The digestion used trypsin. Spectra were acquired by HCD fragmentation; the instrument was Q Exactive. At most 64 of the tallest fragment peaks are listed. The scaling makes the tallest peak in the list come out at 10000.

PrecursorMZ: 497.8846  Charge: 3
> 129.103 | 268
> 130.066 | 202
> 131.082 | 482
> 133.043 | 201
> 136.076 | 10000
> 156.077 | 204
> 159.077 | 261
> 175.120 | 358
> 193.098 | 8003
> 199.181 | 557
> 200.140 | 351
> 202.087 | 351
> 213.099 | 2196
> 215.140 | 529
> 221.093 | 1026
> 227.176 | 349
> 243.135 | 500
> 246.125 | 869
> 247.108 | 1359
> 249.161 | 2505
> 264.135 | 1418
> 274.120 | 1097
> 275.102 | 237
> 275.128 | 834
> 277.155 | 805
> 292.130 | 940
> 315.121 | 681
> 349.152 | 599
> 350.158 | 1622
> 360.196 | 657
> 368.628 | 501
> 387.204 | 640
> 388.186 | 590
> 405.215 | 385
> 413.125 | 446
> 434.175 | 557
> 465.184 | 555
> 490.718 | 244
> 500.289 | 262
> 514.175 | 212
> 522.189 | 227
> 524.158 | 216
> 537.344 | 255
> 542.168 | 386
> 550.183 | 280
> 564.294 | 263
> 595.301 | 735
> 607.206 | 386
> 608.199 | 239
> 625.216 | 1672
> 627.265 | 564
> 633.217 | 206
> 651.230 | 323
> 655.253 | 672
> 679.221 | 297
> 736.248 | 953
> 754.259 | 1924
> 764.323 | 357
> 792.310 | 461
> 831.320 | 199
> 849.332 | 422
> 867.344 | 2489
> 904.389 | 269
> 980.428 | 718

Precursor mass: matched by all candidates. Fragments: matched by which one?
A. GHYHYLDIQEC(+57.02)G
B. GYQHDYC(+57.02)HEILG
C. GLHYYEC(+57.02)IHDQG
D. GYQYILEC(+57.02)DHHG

D; GYQYILEC(+57.02)DHHG. Matched b and y ion counts: 0 for A, 2 for B, 0 for C and 11 for D.

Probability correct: 99%
Fragment matches: 136.076 = Y immonium; 193.098 = a2; 249.161 = internal YI-28; 867.344 = y7; 213.099 = y2; 754.259 = y6; 625.216 = y5; 350.158 = y3; 264.135 = internal YQ-28; 221.093 = b2; 736.248 = y6-18; 292.130 = internal YQ; 275.128 = internal HH; 277.155 = internal YI; 980.428 = y8; 349.152 = b3; 199.181 = internal IL-28; 434.175 = y7(2+); 465.184 = y4; 215.140 = internal LE-28; 368.628 = y6-18(2+); 243.135 = internal LE; 413.125 = internal C(+57.02)DH; 849.332 = y7-18; 542.168 = internal EC(+57.02)DH; 607.206 = y5-18; 405.215 = internal QYI; 227.176 = internal IL; 550.183 = internal C(+57.02)DHH; 490.718 = y8(2+); 133.043 = C(cam) immonium